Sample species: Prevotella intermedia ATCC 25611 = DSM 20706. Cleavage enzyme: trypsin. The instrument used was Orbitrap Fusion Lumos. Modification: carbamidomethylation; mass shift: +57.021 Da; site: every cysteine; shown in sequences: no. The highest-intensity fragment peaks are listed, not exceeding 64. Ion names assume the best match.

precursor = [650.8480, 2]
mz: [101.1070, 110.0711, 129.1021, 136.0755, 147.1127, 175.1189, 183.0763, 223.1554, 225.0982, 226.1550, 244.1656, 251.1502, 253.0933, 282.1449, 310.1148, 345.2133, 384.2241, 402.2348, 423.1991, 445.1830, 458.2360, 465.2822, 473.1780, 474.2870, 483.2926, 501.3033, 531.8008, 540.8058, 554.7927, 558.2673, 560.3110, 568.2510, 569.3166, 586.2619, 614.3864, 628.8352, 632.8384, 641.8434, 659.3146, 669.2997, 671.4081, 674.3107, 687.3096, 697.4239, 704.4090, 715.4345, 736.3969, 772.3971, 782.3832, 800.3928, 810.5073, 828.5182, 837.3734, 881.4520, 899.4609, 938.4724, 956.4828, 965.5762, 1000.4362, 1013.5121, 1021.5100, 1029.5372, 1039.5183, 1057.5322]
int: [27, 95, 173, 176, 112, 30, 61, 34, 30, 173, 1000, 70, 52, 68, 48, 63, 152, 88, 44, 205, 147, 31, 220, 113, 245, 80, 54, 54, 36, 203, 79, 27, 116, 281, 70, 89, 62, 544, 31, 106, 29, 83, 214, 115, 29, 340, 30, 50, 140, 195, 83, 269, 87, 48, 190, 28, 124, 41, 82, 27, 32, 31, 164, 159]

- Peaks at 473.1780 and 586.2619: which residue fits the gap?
  The step is 113.0839; leucine or isoleucine (L/I) has residue mass 113.0841 and matches it.

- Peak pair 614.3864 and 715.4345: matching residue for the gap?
  Spacing 101.0481 -> threonine (T), residue mass 101.0477.

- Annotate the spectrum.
  147.11 y1 +K | 244.17 y2 +P | 345.21 y3 +T | 402.23 y4 +G | 501.30 y5 +V | 614.39 y6 +I | 715.43 y7 +T | 828.52 y8 +L | 965.58 y9 +H | 483.29 y9^2+ | 540.81 y10^2+ +D | 569.32 y11^2+ +G | 473.18 b4 | 586.26 b5 +L | 687.31 b6 +T | 800.39 b7 +I | 899.46 b8 +V | 956.48 b9 +G | 1057.53 b10 +T | 129.10 y1-H2O | 226.16 y2-H2O | 384.22 y4-H2O | 697.42 y7-H2O | 810.51 y8-H2O | 474.29 y9-H2O^2+ | 531.80 y10-H2O^2+ | 560.31 y11-H2O^2+ | 568.25 b5-H2O | 669.30 b6-H2O | 782.38 b7-H2O | 881.45 b8-H2O | 938.47 b9-H2O | 1039.52 b10-H2O | 445.18 a4 | 558.27 a5 | 659.31 a6 | 772.40 a7 | 1029.54 a10 | 641.84 precursor-H2O^2+ | 223.16 int(HL-CO) | 225.10 int(DH-CO) | 251.15 int(HL) | 253.09 int(DH) | 310.11 int(GDH) | 423.20 int(GDHL) | 465.28 int(HLTI) | 101.11 immonium K | 110.07 immonium H | 136.08 immonium Y

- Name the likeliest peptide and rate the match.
  YGDHLTIVGTPK 0.99

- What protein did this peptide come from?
  Transporter (CLI71_10320, A0A246EYC0), residues 343 to 354; it is shared, with other genes numbering 6.

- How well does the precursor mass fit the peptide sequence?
  -0.7 ppm, based on a calculated m/z of 650.8484.

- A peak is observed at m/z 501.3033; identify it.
  The signal at m/z 501.3033 corresponds to y5, namely the last 5 residues (VGTPK), charge 1+.